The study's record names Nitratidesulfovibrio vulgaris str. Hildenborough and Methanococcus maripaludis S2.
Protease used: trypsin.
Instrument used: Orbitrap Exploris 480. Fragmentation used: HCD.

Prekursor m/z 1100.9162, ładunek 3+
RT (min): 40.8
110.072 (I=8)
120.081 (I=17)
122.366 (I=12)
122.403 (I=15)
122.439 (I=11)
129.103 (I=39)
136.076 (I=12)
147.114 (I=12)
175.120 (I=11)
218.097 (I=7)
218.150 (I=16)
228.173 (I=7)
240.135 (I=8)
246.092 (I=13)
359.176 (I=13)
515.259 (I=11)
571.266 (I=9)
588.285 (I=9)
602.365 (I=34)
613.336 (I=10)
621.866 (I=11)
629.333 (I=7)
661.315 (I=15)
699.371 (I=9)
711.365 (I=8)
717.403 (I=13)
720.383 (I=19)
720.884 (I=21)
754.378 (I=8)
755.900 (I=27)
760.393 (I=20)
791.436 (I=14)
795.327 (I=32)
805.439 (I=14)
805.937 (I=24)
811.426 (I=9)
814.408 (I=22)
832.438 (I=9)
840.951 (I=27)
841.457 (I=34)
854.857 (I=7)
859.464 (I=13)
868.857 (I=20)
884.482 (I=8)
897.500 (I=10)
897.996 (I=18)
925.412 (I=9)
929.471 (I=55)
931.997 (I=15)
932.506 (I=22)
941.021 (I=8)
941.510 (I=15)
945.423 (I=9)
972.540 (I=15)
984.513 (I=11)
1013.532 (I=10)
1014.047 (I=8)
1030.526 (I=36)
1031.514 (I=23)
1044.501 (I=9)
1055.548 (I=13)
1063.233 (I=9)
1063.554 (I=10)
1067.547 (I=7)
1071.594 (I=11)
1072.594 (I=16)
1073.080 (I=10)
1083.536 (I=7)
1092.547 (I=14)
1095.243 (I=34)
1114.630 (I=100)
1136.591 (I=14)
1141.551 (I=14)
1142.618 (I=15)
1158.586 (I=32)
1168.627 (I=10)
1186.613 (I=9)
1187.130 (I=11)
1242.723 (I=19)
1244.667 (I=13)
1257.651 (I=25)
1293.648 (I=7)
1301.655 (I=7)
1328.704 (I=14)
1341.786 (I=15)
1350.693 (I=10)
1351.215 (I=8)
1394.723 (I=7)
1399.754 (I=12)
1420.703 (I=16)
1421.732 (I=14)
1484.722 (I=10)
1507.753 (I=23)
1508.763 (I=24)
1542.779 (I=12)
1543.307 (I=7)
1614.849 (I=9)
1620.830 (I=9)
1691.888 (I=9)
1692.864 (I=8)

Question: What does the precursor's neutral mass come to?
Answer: Multiplying (m/z − 1.00728) by 3 gives a neutral mass of 3299.727 Da.

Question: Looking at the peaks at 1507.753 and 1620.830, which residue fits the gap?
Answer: It works out to 113.077, which fits leucine or isoleucine (L/I) (residue mass 113.084).

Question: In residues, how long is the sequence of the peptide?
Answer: Its length is 31 residues.

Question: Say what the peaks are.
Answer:
147.114,y1 +K
218.150,y2 +A
602.365,y5 +IRD
717.403,y6 +D
929.471,y8 +PD
1030.526,y9 +T
1158.586,y10 +Q
1257.651,y11 +V
629.333,y11^2
1420.703,y12 +Y
1507.753,y13 +S
754.378,y13^2
1620.830,y14 +L
1691.888,y15 +A
1301.655,y25^2
515.259,b4
699.371,b6 +LA
814.408,b7 +D
984.513,b9 +GL
1055.548,b10 +A
1168.627,b11 +L
613.336,b12^2 +G
720.383,b14^2 +VD
755.900,b15^2 +A
805.439,b16^2 +V
840.951,b17^2 +A
897.500,b18^2 +L
941.021,b19^2 +S
1186.613,b23^2
129.103,y1-H2O
1141.551,y10-NH3
1421.732,b14-H2O
711.365,b14-H2O^2
832.438,b17-NH3^2
931.997,b19-H2O^2
932.506,b19-NH3^2
1013.532,b20-H2O^2
1063.554,b21-NH3^2
1095.243,precursor-NH3^3
136.076,immonium Y
720.884,b14^2+i
805.937,b16^2+i
841.457,b17^2+i
897.996,b18^2+i
1508.763,y13+i

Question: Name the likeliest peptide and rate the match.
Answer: DRKDLADGLALGVDAVALSYVQTPDDIRDAK, probability 99%

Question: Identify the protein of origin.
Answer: Pyruvate kinase (pyk, Q728T8, Nitratidesulfovibrio vulgaris), residues 173 to 203.

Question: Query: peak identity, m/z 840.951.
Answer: m/z 840.951 = b17^2; the first 17 residues (DRKDLADGLALGVDAVA), charge 2+.

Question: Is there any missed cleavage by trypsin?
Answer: Count: 3. Location: after R2, K3 and R28.